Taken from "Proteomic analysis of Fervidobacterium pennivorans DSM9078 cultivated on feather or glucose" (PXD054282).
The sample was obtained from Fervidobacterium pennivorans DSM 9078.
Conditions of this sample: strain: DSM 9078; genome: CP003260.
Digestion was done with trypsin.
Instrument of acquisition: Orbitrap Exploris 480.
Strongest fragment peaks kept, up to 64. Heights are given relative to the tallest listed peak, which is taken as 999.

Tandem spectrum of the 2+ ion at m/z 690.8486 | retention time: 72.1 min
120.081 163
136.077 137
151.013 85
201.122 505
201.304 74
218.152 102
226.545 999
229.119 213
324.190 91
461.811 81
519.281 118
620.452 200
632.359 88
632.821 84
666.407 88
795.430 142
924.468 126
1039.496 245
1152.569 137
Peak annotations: 218.152 -> y2 | 519.281 -> y5 | 632.359 -> y6 | 795.430 -> y7 | 924.468 -> y8 | 1039.496 -> y9 | 1152.569 -> y10 | 229.119 -> b2 | 324.190 -> b3-H2O | 201.122 -> a2 | 136.077 -> Y immonium
Match: EVLDEYISDVAK
Chance of being right: 0.99
Alternatives: -
Modifications: none
Chemical formula: C61H97N13O23
Monoisotopic mass: 1379.6820 Da
Intensity explained: 52%
Species: Fervidobacterium pennivorans
Observed mass: 1379.683 Da
Order not shown by the fragments: E1-V2, S8-V10, A11-K12